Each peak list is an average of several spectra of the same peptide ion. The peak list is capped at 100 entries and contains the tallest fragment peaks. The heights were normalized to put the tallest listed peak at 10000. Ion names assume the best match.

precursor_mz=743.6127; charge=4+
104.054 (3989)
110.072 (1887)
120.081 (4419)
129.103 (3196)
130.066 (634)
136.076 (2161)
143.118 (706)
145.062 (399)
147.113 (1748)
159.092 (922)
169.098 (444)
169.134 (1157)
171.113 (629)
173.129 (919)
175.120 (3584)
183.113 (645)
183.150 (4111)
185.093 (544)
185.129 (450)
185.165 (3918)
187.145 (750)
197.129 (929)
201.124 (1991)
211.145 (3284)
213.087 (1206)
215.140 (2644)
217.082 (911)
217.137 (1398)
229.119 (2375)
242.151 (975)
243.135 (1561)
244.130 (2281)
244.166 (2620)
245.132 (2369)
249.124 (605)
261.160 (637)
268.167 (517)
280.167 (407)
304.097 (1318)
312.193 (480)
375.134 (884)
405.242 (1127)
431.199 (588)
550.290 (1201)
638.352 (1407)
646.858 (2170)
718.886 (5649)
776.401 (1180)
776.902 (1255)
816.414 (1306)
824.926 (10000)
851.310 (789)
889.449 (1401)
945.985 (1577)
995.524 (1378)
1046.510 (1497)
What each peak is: immonium M 104.054, immonium H 110.072, immonium F 120.081, a2 145.062, internal LS-CO 173.129, y1 175.120, internal LS-H2O 183.113, internal PL-CO 183.150, internal SP 185.093, internal LS 201.124, internal PL 211.145, internal PD 213.087, internal LE-CO 215.140, internal DT 217.082, internal EV 229.119, internal LE 243.135, internal TF 249.124, internal FI 261.160, b3 304.097, b4 375.134, y6²⁺ 405.242, y15³⁺ 550.290, y11-NH3²⁺ 638.352, y11²⁺ 646.858, y13²⁺ 718.886, y14²⁺ 776.401, y14²⁺ M+1 776.902, y15-NH3²⁺ 816.414, y15²⁺ 824.926, b8-H2O 851.310, y16²⁺ 889.449, y17²⁺ 945.985
Leading candidate: DGMAMDTFIVLEPDGSPLSADRHEVIR, fairly confident
Elemental formula: C127H203N35O43S2
Share of listed intensity explained: 68%
Cleavages seen: 10 of 26
Stretches of unproven order: D1-M3, M5-V10, G15-S16, P17-D21, R22-I26

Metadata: Taxon: Escherichia coli. Fragmentation mode: HCD.